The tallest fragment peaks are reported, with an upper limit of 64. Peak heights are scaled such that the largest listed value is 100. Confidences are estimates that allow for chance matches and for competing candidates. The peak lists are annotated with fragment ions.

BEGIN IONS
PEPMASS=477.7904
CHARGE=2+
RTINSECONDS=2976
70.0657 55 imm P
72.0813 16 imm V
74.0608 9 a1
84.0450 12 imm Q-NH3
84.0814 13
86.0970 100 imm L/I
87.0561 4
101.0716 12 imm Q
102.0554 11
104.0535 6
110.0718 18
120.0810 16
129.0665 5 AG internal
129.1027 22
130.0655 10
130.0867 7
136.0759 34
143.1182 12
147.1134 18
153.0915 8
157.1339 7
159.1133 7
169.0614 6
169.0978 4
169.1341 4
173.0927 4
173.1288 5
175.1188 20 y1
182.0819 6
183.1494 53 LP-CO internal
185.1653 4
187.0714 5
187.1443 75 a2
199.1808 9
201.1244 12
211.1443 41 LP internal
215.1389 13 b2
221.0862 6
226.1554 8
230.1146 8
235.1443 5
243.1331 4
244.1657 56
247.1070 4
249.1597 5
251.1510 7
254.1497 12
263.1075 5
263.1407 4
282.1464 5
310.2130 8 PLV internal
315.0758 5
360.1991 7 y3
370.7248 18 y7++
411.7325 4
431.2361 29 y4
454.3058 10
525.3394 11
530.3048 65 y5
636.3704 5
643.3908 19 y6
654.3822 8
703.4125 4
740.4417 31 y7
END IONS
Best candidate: TLPLVAGQR
How sure: very high
Molecular formula: C42H75N13O12
Theoretical neutral mass: 953.5658 Da
Precursor error: +0.5 ppm
Share of listed intensity explained: 58%
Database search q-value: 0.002
Protein's organism: Mus musculus
Measured neutral mass: 953.566 Da

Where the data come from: Species listed for the study: Bos taurus and Mus musculus. The sample: material: retina serial section; section number: 3. The protease used was trypsin. Precursors were fragmented using HCD; instrument: Q Exactive HF.